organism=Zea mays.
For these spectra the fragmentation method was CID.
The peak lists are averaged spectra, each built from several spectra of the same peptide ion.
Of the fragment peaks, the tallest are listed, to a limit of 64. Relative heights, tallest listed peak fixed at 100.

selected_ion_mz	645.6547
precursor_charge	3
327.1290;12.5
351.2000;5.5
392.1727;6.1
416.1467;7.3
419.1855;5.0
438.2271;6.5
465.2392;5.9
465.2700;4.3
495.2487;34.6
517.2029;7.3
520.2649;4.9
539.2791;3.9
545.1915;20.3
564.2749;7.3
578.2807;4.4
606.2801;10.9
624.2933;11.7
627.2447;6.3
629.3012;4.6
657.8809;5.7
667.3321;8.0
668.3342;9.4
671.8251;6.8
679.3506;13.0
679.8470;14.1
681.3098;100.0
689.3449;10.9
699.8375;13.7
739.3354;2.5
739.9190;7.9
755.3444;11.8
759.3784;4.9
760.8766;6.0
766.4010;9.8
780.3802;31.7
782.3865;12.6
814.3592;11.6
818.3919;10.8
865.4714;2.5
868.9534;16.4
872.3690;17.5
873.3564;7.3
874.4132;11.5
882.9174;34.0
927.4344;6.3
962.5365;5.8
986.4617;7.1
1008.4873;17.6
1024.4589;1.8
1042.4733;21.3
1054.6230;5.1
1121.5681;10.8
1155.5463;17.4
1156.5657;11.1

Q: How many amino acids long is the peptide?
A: Peptide length = 18 residues.

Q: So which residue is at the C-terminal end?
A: K, lysine.

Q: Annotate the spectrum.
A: y3+ at 351.2000; int. DYH at 416.1467; y4+ at 438.2271; int. HVID at 465.2392; y5+ at 495.2487; int. EDYH at 545.1915; b10++ at 578.2807; y6-H2O+ at 606.2801; y6+ at 624.2933; y13++ at 679.3506; y13++ M+1 at 679.8470; y7+ at 681.3098; y14++ at 760.8766; y8+ at 780.3802; b7+ at 814.3592; y15++ at 818.3919; y16-NH3++ at 874.4132; y16++ at 882.9174; b8+ at 927.4344; y10+ at 1008.4873; b9-H2O+ at 1024.4589; b9+ at 1042.4733; y11+ at 1121.5681; b10+ at 1155.5463; b10+ M+1 at 1156.5657

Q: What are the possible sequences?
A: GIEDYHVIDLVGEGSFGK
Est. probability: 99%

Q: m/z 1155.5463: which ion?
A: The m/z 1155.5463 peak is b10+, meaning the first 10 residues (GIEDYHVIDL), charge 1+.

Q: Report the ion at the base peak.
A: The peak at m/z 681.3098 is assigned to y7+, which represents the last 7 residues (GEGSFGK), charge 1+.

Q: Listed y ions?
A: y3, y4, y5, y6, y7, y8, y10, y11, y13, y14, y15 and y16.